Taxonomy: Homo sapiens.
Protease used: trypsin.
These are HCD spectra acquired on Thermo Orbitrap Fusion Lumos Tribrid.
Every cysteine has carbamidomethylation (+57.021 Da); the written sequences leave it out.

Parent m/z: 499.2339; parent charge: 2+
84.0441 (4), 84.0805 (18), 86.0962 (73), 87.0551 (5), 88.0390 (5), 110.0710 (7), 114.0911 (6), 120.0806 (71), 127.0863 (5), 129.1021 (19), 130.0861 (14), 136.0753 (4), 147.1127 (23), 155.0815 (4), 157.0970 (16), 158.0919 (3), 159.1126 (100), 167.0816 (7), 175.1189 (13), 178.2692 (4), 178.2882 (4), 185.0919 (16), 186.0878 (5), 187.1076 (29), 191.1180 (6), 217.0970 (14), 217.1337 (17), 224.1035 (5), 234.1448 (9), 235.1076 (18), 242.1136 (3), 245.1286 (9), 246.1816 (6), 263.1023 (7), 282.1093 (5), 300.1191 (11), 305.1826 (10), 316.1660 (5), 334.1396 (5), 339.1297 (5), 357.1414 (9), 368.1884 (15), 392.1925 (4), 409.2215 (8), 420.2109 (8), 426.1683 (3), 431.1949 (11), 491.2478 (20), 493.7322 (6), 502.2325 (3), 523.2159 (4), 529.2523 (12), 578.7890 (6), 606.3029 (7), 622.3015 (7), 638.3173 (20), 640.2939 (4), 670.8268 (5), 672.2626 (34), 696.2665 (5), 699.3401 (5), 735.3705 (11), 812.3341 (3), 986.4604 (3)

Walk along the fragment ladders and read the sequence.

Converting the precursor at m/z 499.2339 (2+) to neutral mass gives 996.453 Da.

We read the y series from the C-terminus, starting from water plus a proton (19.018):
y1 147.1127: +128.0949 = K
y2 234.1448: +87.0321 = S
y3 305.1826: +71.0378 = A
y4 420.2109: +115.0283 = D
y5 491.2478: +71.0369 = A
y6 638.3173: +147.0695 = F
y7 735.3705: +97.0532 = P
Mass difference, last y ion to MH+: 262.09 = possibly D + F, or M + M (order not shown)

Result: <262.09>PFADASK, incomplete where a mass is shown.

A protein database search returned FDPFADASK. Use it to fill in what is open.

FD accounts for the 262.09 gap (calc. 262.095).
Whole peptide: calculated 996.455 Da, measured 996.453.

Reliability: very strong
Fragment ions:
147.1127	y1
234.1448	y2
305.1826	y3
420.2109	y4
491.2478	y5
638.3173	y6
735.3705	y7
368.1884	y7++
263.1023	b2
129.1021	y1-H2O
130.0861	y1-NH3
235.1076	a2
316.1660	internal PFA
334.1396	internal FAD
431.1949	internal DPFA
502.2325	internal PFADA
84.0805	imm K-NH3
88.0390	imm D
120.0806	imm F